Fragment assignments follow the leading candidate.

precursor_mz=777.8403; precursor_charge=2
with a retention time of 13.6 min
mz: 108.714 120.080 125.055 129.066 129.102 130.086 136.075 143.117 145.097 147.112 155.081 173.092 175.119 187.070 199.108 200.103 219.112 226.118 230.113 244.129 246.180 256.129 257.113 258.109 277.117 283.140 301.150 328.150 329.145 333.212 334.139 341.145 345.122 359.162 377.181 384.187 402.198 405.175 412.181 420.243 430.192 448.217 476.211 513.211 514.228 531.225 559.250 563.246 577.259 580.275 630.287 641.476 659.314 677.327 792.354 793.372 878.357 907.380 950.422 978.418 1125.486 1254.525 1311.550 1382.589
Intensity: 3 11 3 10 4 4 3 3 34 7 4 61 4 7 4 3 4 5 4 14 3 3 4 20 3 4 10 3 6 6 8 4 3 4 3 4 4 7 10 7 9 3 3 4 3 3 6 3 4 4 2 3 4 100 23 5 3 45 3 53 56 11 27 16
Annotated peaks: 147.112 -> y1 +K, 246.180 -> y2 +V, 333.212 -> y3 +S, 420.243 -> y4 +S, 580.275 -> y5 +C(+57.02), 677.327 -> y6 +P, 792.354 -> y7 +D, 907.380 -> y8 +D, 978.418 -> y9 +A, 1125.486 -> y10 +F, 563.246 -> y10++, 1254.525 -> y11 +E, 1311.550 -> y12 +G, 1382.589 -> y13 +A, 173.092 -> b2 +TA, 244.129 -> b3 +A, 301.150 -> b4 +G, 430.192 -> b5 +E, 577.259 -> b6 +F, 878.357 -> b9 +ADD, 129.102 -> y1-H2O, 130.086 -> y1-NH3, 659.314 -> y6-H2O, 155.081 -> b2-H2O, 226.118 -> b3-H2O, 283.140 -> b4-H2O, 412.181 -> b5-H2O, 559.250 -> b6-H2O, 630.287 -> b7-H2O, 145.097 -> a2, 402.198 -> a5, 129.066 -> int AG, 187.070 -> int GE, 200.103 -> int AAG, 219.112 -> int FA, 258.109 -> int AGE, 277.117 -> int EF, 329.145 -> int AAGE, 334.139 -> int GEF, 345.122 -> int PC(+57.02)S, 405.175 -> int AGEF, 531.225 -> int PC(+57.02)SSV, 120.080 -> Imm-F
ID: TAAGEFADDPC(+57.02)SSVK (99%)
Error: -0.5 ppm
Protein: Catenin alpha-1 (CTNNA1, A0A8C0SQK1)
Location: 118-132
Taxon: Canis lupus
Measured neutral mass: 1553.666 Da
Order not fixed by the main ion series: T1-A2

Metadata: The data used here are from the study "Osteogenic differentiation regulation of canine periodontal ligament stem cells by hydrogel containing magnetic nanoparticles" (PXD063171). Organism(s): Canis lupus lupus. Protein cleavage by trypsin. The data come from Q Exactive.